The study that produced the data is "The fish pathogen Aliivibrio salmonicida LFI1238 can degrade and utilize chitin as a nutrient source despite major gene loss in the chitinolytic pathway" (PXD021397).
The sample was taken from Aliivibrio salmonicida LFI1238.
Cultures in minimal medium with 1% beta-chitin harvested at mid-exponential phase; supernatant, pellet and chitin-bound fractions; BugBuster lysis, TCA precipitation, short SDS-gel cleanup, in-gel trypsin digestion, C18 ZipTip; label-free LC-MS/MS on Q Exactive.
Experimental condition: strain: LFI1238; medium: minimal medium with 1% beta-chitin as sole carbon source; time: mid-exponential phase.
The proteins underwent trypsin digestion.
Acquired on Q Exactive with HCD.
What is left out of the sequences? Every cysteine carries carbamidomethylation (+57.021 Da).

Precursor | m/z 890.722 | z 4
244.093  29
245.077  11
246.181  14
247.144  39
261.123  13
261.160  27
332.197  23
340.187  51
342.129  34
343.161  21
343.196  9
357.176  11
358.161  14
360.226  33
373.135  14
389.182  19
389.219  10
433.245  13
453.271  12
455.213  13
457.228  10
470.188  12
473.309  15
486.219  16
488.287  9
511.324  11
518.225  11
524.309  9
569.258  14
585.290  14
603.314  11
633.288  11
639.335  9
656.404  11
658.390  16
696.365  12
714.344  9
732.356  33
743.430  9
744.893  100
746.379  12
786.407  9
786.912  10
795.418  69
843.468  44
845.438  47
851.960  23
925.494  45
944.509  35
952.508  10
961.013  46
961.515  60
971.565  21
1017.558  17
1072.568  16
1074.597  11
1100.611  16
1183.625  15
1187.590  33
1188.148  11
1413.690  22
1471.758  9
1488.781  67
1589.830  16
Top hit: VFIQDEIVQDPELLAFLTPYQEKGQGQLNVK
P(correct): 0.99
Not ruled out: none found
Modified residues: none; Formula: C163H255N39O50; Monoisotopic mass: 3558.8610 Da; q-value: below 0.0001; Species: Aliivibrio salmonicida
Matched peaks: {"246.181": "y2", "473.309": "y4", "658.390": "y6", "843.468": "y8", "971.565": "y9", "1100.611": "y10", "696.365": "y12²⁺", "1488.781": "y13", "744.893": "y13²⁺", "1589.830": "y14", "795.418": "y14²⁺", "851.960": "y15²⁺", "925.494": "y16²⁺", "961.013": "y17²⁺", "1017.558": "y18²⁺", "247.144": "b2", "360.226": "b3", "488.287": "b4", "603.314": "b5", "732.356": "b6", "845.438": "b7", "944.509": "b8", "1072.568": "b9", "1187.590": "b10", "1413.690": "b12", "343.196": "y3-NH3", "1471.758": "y13-NH3", "786.407": "y14-H2O²⁺", "786.912": "y14-NH3²⁺", "952.508": "y17-NH3²⁺", "714.344": "b6-H2O", "244.093": "QD internal", "245.077": "DE internal", "261.123": "PY internal", "261.160": "FI internal", "332.197": "LAF internal", "340.187": "PEL internal", "342.129": "DPE internal", "343.161": "VQD internal", "357.176": "IQD internal", "358.161": "DEI internal", "373.135": "QDE internal", "389.182": "PYQ internal", "389.219": "FIQ internal", "433.245": "AFLT internal", "453.271": "PELL internal", "455.213": "DPEL internal", "457.228": "DEIV internal", "470.188": "QDPE internal", "486.219": "IQDE internal", "518.225": "PYQE internal", "524.309": "PELLA internal", "961.515": "y17²⁺+i"}